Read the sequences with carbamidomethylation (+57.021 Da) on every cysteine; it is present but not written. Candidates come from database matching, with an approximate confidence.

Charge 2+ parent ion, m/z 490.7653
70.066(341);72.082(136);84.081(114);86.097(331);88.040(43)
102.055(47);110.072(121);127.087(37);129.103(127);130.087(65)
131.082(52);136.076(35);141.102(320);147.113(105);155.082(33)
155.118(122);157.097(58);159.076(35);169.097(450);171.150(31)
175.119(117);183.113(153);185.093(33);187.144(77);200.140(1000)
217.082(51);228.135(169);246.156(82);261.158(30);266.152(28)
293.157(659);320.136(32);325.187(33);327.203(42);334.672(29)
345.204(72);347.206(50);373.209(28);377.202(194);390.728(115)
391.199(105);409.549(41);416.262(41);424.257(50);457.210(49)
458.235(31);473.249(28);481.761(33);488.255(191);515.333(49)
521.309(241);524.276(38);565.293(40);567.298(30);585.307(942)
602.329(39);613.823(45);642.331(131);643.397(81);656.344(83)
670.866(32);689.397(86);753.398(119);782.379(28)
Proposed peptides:
#1 NLPAPPPM(ox)K (prob. 99%)
Calculated mass: 979.5161 Da
Mass error: -0.0 ppm
Organism: Frankia alni
Matched peaks:
* 147.113 = y1
* 391.199 = y3
* 488.255 = y4
* 585.307 = y5
* 293.157 = y5++
* 656.344 = y6
* 753.398 = y7
* 377.202 = y7++
* 228.135 = b2
* 325.187 = b3
* 129.103 = y1-H2O
* 130.087 = y1-NH3
* 327.203 = y3-CH4SO
* 424.257 = y4-CH4SO
* 521.309 = y5-CH4SO
* 261.158 = y5-CH4SO++
* 689.397 = y7-CH4SO
* 345.204 = y7-CH4SO++
* 200.140 = a2
* 481.761 = prec-H2O++
* 141.102 = int(PA-CO)
* 169.097 = int(PA)
* 266.152 = int(PAP)
* 70.066 = P immonium
* 84.081 = K-NH3 immonium
* 86.097 = L/I immonium

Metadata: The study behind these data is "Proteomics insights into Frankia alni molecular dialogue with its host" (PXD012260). The sample comes from Frankia alni ACN14a. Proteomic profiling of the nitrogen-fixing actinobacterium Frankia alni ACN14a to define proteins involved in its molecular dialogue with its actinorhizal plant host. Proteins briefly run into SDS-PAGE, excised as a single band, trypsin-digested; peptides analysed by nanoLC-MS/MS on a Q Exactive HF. Experimental condition: strain: ACN14a. The proteins had been digested by trypsin.